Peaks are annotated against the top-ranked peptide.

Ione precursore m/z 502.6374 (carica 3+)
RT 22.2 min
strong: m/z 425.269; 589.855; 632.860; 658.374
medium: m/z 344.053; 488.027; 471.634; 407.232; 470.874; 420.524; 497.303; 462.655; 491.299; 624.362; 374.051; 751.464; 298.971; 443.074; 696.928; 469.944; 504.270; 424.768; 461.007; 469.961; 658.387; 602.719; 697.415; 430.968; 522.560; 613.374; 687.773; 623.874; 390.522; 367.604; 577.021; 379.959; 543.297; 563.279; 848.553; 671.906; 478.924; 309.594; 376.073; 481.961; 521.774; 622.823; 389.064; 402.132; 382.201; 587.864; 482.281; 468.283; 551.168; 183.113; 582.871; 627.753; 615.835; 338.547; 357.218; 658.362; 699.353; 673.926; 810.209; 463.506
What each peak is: y7^2 (424.768) | y8^2 (482.281) | b11-H2O^2 (589.855) | y11^2 (632.860) | b6 (658.374) | y6 (751.464)
Likeliest peptide: LKSTLDPSLKIYK
ID confidence: 90%
Formula: C70H120N16O20
Calculated mass: 1504.8865 Da
Cleavages seen: 4 of 12
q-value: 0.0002
Source protein: Coiled-coil domain-containing protein 134 (Ccdc134, Q8C7V8)
Location: 24-36
Stretches of unproven order: L1-K2, S3-L5, S8-K13

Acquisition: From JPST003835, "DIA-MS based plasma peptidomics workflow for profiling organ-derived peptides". The sample originates from Mus musculus. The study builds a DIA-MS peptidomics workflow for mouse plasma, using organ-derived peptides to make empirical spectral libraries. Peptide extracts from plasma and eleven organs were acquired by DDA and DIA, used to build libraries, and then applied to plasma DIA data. Experimental condition: material: liver; extract: endogenous peptide extract. There was no protease digestion in this experiment. The measurements were made on timsTOF HT.